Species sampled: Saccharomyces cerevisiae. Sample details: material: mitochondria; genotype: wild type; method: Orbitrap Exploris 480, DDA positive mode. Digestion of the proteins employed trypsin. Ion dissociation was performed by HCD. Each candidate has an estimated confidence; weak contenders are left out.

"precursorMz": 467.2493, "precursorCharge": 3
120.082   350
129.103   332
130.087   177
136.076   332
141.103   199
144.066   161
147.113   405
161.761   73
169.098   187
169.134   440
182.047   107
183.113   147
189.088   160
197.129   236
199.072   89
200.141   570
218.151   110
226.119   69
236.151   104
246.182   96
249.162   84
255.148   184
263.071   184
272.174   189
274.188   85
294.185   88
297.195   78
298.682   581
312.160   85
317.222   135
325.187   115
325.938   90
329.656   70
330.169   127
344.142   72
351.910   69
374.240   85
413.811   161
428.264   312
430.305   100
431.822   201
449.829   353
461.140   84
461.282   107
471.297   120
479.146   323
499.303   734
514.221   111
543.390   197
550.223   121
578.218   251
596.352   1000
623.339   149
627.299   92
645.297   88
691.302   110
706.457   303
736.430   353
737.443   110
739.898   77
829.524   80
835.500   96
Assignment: DTDM(+15.99)VLIPAGVPR - almost certain
Mods: oxidation on M4 | Backbone bonds with an ion: 7 of 12 | Protein match: Malate dehydrogenase, mitochondrial (MDH1, P17505) | Location: 87-99 | Taxon: Saccharomyces cerevisiae | Order taken from the database: D1-M4, G10-V11, P12-R13
Annotated peaks:
m/z 189.088: a2
m/z 199.072: b2-H2O
m/z 226.119: int PAG
m/z 255.148: y2-NH3
m/z 272.174: y2
m/z 298.682: y6++
m/z 325.187: int PAGV
m/z 428.264: y4
m/z 461.140: b4-H2O
m/z 479.146: b4
m/z 499.303: y5
m/z 514.221: b5-CH4SO
m/z 550.223: a5
m/z 578.218: b5
m/z 596.352: y6
m/z 627.299: b6-CH4SO
m/z 691.302: b6